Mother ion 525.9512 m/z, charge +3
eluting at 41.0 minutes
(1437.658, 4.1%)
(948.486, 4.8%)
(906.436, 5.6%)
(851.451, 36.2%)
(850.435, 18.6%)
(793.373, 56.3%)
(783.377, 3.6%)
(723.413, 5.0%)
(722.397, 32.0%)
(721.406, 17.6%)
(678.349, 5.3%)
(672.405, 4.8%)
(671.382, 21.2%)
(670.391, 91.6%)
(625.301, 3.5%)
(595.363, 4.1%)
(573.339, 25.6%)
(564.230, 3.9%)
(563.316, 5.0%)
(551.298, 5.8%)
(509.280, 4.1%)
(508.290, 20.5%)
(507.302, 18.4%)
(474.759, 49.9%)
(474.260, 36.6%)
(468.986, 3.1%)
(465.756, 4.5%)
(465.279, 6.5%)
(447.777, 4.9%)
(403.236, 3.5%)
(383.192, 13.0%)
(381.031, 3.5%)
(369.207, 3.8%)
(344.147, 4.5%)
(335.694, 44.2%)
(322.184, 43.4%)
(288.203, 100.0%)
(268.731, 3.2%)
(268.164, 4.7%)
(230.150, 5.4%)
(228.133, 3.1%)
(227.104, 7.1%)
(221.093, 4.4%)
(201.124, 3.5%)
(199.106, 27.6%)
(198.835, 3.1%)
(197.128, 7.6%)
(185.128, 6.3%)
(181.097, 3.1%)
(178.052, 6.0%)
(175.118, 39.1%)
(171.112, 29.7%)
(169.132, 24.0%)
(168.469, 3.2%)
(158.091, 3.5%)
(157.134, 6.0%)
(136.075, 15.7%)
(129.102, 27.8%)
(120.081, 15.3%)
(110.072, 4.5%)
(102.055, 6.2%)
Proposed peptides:
  TKGYLDDIPVADIR (prob. 0.99)
Modifications: none
Formula: C70H114N18O23
Calculated monoisotopic mass: 1574.8304 Da
Intensity explained: 53%
Bonds covered: 10 of 13
Source protein: ATP synthase subunit alpha (atpA, P37808)
Organism: Bacillus subtilis
Precursor neutral mass: 1574.832 Da
Specificity: one end was not made by the enzyme
Order not fixed by the main ion series: T1-K2, G3-L5
Ions assigned:
Y immonium: 136.075
y1-17: 158.091
internal PV-28: 169.132
internal VA: 171.112
y1: 175.118
internal PV: 197.128
internal GY: 221.093
b2: 230.150
internal PVA: 268.164
y2: 288.203
y6^2+: 335.694
internal LDD: 344.147
internal PVAD: 383.192
y3: 403.236
y4: 474.260
b5: 563.316
y5: 573.339
y6: 670.391
b6: 678.349
b7: 793.373

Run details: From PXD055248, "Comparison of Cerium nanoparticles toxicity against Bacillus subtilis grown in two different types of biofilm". Biological source: Bacillus subtilis. Protein cleavage by trypsin. The instrument used was Q Exactive.